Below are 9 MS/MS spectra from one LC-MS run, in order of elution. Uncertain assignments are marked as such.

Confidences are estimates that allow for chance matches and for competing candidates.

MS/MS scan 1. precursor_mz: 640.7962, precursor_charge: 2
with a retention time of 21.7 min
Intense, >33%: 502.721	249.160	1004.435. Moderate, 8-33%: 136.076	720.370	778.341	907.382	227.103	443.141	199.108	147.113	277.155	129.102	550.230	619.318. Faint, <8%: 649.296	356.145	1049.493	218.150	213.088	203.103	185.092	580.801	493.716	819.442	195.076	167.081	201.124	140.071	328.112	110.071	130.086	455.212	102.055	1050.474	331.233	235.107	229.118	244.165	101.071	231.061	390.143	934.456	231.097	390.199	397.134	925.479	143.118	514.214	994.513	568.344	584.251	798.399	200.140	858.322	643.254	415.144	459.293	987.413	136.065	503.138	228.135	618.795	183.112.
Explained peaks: y1 147.11 | y2 218.15 | y3 331.23 | y4 459.29 | y5 619.32 | y6 720.37 | y7 819.44 | y8 934.46 | y9 1049.49 | b2 231.10 | y1-18 129.10 | y1-17 130.09 | y2-18 200.14 | y2-17 201.12 | b2-18 213.09 | b3-18 328.11 | b4-18 443.14 | b6-18 643.25 | a1 102.06 | a2 203.10 | TC(+57.02)Q internal 390.14 | immonium Q 101.07
Best hit: ETDDVTC(+57.02)QLAK via the M+1 peak
Match confidence: firm
Formula: C51H86N14O22S | Monoisotopic mass: 1278.5762 Da | Bond coverage: 9 of 10 | Residues whose order the peaks leave open: E1-T2

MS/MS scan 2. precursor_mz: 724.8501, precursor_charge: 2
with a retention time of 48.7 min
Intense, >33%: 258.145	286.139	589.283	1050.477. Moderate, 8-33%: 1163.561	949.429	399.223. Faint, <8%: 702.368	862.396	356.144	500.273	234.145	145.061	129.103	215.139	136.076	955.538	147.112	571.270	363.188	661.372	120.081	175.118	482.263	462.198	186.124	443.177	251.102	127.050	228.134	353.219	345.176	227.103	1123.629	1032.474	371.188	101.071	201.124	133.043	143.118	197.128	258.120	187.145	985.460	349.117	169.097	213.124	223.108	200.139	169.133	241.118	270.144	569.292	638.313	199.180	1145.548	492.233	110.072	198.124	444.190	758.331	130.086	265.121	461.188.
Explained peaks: y1 147.11 | y2 234.15 | y3 363.19 | y4 492.23 | y5 589.28 | y6 702.37 | y7 862.40 | y8 949.43 | y9 1050.48 | y10 1163.56 | b2 286.14 | b3 399.22 | b4 500.27 | y1-18 129.10 | y1-17 130.09 | y3-18 345.18 | y5-18 571.27 | y9-18 1032.47 | y10-18 1145.55 | b4-18 482.26 | b5-18 569.29 | a1 145.06 | a2 258.15 | IT-28 internal 187.15 | IT-18 internal 197.13 | IT internal 215.14 | PE internal 227.10 | TSC(+57.02) internal 349.12 | PEE internal 356.14 | PEES internal 443.18 | ITSC(+57.02) internal 462.20 | immonium C(cam) 133.04
Best hit: (+57.02)-DLITSC(+57.02)LPEESK
Match confidence: fair

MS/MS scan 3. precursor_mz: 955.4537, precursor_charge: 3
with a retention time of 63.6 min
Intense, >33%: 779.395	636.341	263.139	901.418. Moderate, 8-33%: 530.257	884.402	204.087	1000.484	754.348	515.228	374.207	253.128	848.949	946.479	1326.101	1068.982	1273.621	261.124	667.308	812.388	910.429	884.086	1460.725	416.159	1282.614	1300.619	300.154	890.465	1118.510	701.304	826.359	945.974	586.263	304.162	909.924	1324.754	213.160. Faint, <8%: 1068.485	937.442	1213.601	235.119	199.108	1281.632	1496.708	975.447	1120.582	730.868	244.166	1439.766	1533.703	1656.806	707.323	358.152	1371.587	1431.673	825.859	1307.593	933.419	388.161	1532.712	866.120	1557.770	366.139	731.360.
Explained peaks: y2 304.16 | y4 530.26 | y5 667.31 | y6 754.35 | y7 901.42 | y8 1000.48 | y10 1213.60 | y11 1300.62 | y13 1532.71 | y16(2+) 909.92 | y17(2+) 975.45 | y18(2+) 1068.49 | b2 213.16 | b13 1431.67 | y11-18 1282.61 | PTGC(+57.02) internal 416.16 | PTGC(+57.02)V internal 515.23 | PTGC(+57.02)VW internal 701.30 | y16(2+)+i 910.43 | y18(2+)+i 1068.98 | y13+i 1533.70
Best hit: VLPTGC(+57.02)VWMTNATMSNVVFSHPEER via the M+2 peak
Match confidence: firm
Formula: C124H192N34O38S3 | Monoisotopic mass: 2861.3299 Da | Bond coverage: 14 of 24 | Residues whose order the peaks leave open: V1-L2, P3-V7, T10-A12, N16-V17, P22-E23, E24-R25

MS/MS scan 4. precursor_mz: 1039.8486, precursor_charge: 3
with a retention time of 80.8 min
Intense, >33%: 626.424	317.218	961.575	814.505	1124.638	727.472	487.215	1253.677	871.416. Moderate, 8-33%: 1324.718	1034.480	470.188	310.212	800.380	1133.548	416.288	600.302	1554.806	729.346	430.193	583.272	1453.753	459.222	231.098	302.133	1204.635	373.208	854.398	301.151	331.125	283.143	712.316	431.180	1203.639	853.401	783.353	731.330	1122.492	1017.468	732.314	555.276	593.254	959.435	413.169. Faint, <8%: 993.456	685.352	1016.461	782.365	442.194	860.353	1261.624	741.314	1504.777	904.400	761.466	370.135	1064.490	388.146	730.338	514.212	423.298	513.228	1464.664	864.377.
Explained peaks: y3 317.22 | y4 416.29 | y6 626.42 | y7 727.47 | y8 814.51 | y9 961.58 | y10 1124.64 | y11 1253.68 | y12 1324.72 | y13 1453.75 | y14 1554.81 | b4 388.15 | b5 487.22 | b6 600.30 | b7 729.35 | b8 800.38 | b9 871.42 | b10 1034.48 | b11 1133.55 | b4-18 370.14 | b5-17 470.19 | b6-17 583.27 | b7-17 712.32 | b8-18 782.37 | b8-17 783.35 | b9-18 853.40 | b9-17 854.40 | b10-18 1016.46 | a5 459.22 | TE internal 231.10 | SNV-18 internal 283.14 | SNV internal 301.15 | SDV internal 302.13 | PLV internal 310.21 | ESN internal 331.13 | PLVL internal 423.30 | ESNV internal 430.19 | TEAE internal 431.18 | b10-18+i 1017.47
Best hit: GESNVIEAAYVQSDVTEAEYFSTPLVLGK via the M+1 peak
Match confidence: firm
Formula: C139H214N32O49 | Monoisotopic mass: 3115.5237 Da | Bond coverage: 19 of 28 | Residues whose order the peaks leave open: G1-N4, Q12-V15, P24-L25, L27-K29

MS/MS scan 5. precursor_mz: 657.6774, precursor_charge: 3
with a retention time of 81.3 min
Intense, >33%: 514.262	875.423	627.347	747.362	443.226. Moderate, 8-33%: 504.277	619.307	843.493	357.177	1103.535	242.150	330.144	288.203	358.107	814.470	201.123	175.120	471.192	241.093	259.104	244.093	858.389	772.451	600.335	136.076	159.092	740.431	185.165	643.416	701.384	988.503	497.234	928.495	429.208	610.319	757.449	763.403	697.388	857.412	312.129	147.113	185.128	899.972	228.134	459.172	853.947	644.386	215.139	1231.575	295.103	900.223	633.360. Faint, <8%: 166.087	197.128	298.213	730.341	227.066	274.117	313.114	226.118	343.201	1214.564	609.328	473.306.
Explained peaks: y1 175.12 | y2 288.20 | y4 504.28 | y5 619.31 | y6 747.36 | y7 875.42 | y8 988.50 | y9 1103.54 | b2 259.10 | b3 330.14 | b4 443.23 | b5 514.26 | b6 627.35 | b7 740.43 | y6-17 730.34 | y7-18 857.41 | y7-17 858.39 | y7-18(2+) 429.21 | y10-17 1214.56 | b2-18 241.09 | b3-18 312.13 | b3-17 313.11 | b5-17 497.23 | b6-18 609.33 | b6-17 610.32 | AL internal 185.13 | LQ internal 242.15 | QD internal 244.09 | LAI internal 298.21 | LQD internal 357.18
Best hit: (+57.02)-NSALAILQDIQQDSEIR
Match confidence: fair

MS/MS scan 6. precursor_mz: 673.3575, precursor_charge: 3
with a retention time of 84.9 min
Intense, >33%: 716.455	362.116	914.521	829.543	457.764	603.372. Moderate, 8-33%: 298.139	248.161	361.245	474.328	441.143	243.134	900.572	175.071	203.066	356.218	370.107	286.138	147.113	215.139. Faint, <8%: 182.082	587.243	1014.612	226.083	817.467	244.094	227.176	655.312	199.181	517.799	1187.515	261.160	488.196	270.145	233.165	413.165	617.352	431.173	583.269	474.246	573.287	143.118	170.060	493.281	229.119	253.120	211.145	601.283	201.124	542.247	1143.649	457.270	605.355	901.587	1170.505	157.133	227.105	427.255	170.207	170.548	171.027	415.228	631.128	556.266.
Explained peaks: y1 147.11 | y2 248.16 | y3 361.25 | y4 474.33 | y5 603.37 | y6 716.46 | y7 829.54 | y8 900.57 | y9 1014.61 | y10 1143.65 | b2 203.07 | b4 431.17 | b5 488.20 | b6 601.28 | b12 1187.52 | b3-18 298.14 | b4-18 413.17 | b6-18 583.27 | b12-17 1170.51 | a2 175.07 | a6 573.29 | II-28 internal 199.18 | SL internal 201.12 | LT internal 215.14 | NE-18 internal 226.08 | II internal 227.18 | LD internal 229.12 | IE internal 243.13 | NE internal 244.09 | LDG internal 286.14 | IIE internal 356.22 | AIIE internal 427.26
Best hit: DSLDGLGTNENAIIEILTK via the M+2 peak
Match confidence: firm
Formula: C86H146N22O33 | Monoisotopic mass: 2015.0423 Da | Bond coverage: 14 of 18 | Residues whose order the peaks leave open: D1-S2, L3-D4, G7-N9

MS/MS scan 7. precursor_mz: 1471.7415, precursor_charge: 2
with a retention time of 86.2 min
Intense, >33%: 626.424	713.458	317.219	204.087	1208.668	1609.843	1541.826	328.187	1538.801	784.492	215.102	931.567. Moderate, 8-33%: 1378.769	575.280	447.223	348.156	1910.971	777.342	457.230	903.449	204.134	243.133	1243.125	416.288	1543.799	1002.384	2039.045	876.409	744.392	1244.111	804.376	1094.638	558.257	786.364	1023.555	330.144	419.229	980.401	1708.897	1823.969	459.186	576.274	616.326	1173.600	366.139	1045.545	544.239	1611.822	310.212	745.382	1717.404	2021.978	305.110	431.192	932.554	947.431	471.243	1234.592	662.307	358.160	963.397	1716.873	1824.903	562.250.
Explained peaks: y2 204.13 | y3 317.22 | y4 416.29 | y6 626.42 | y7 713.46 | y8 784.49 | y9 931.57 | y10 1094.64 | y11 1208.67 | y13 1378.77 | y14 1538.80 | y15 1609.84 | y16 1708.90 | y18 1910.97 | y19 2039.05 | y23(2+) 1243.13 | b2 215.10 | b3 328.19 | b4 457.23 | b7 804.38 | b8 903.45 | y19-17 2021.98 | b7-18 786.36 | IE internal 243.13 | PLV internal 310.21 | PSY-18 internal 330.14 | PSY internal 348.16 | PSYV internal 447.22 | PSYVQ internal 575.28
Best hit: DVIEPSYVQSDVAC(+57.02)GINYFASPLVLGK via the M+1 peak
Match confidence: firm
Formula: C133H205N31O42S | Monoisotopic mass: 2940.4579 Da | Bond coverage: 19 of 26 | Residues whose order the peaks leave open: D1-V2, P5-Y7, S10-D11, G15-I16, P22-L23, G26-K27

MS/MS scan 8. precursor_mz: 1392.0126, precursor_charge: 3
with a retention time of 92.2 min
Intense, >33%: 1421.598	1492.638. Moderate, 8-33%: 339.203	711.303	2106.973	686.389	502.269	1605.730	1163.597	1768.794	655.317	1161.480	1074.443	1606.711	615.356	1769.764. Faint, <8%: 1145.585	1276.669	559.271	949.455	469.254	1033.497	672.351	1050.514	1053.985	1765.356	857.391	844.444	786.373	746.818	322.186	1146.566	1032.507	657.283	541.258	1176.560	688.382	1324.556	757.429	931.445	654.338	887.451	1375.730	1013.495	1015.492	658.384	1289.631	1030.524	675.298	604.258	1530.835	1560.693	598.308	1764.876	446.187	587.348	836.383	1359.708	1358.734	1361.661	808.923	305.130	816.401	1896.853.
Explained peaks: y2 322.19 | y3 469.25 | y4 598.31 | y5 655.32 | y6 786.37 | y7 857.39 | y9 1074.44 | y10 1161.48 | y11 1324.56 | y12 1421.60 | y12(2+) 711.30 | y13 1492.64 | y13(2+) 746.82 | y14 1605.73 | y15 1768.79 | y16 1896.85 | b6 559.27 | b7 672.35 | b9 949.46 | b10 1050.51 | b11 1163.60 | b12 1276.67 | b13 1375.73 | b6-18 541.26 | b7-18 654.34 | b9-18 931.45 | b10-18 1032.51 | b10-17 1033.50 | b11-18 1145.59 | b11-17 1146.57 | b13-17 1358.73
Best hit: LTDTGAINYTIIVSATASDAAP(+15.99)LQYLAPYSGC(+57.02)AMGEFFR via the M+2 peak
Match confidence: firm
Formula: C186H283N45O60S2 | Monoisotopic mass: 4170.9918 Da | Bond coverage: 21 of 38 | Residues whose order the peaks leave open: L1-A6, N8-Y9, S14-L23, G31-C32, F38-R39

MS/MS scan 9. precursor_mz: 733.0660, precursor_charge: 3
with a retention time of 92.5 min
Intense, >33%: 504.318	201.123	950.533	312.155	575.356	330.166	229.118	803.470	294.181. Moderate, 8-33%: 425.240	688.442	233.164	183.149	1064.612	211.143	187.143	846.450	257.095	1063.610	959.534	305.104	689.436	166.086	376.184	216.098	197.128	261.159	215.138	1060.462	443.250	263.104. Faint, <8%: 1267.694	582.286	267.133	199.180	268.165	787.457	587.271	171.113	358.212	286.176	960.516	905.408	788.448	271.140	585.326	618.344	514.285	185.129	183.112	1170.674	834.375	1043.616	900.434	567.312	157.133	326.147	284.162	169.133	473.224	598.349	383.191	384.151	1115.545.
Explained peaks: y2 294.18 | y4 504.32 | y5 575.36 | y6 688.44 | y7 803.47 | y8 950.53 | y9 1063.61 | y11 1267.69 | b2 229.12 | b3 330.17 | b4 443.25 | b5 514.29 | b6 585.33 | b3-18 312.16 | b4-18 425.24 | b6-18 567.31 | b11-17 1115.55 | a2 201.12 | IA-28 internal 157.13 | PI-28 internal 183.15 | IA internal 185.13 | IT-28 internal 187.14 | IT-18 internal 197.13 | PI internal 211.14 | IT internal 215.14 | NT internal 216.10 | FL-28 internal 233.16 | FL internal 261.16 | FD internal 263.10 | TIA-18 internal 268.17 | AAQ internal 271.14 | TIA internal 286.18 | PIF internal 358.21 | LFD internal 376.18 | y9+i 1064.61
Best hit: DITIAAQNTGFLFDIAPIFK via the M+2 peak
Match confidence: firm
Formula: C104H159N23O29 | Monoisotopic mass: 2194.1674 Da | Bond coverage: 13 of 19 | Residues whose order the peaks leave open: D1-I2, Q7-T9, G10-F11, P17-I18, F19-K20

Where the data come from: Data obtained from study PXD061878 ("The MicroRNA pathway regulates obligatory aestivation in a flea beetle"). In terms of species, the sample is from Psylliodes chrysocephalus. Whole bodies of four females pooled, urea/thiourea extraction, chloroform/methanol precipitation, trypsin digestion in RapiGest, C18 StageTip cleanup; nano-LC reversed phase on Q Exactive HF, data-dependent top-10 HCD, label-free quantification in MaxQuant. Sample conditions: material: whole body, adult females (pool of 4). The digesting enzyme was trypsin. Spectra were acquired by HCD fragmentation.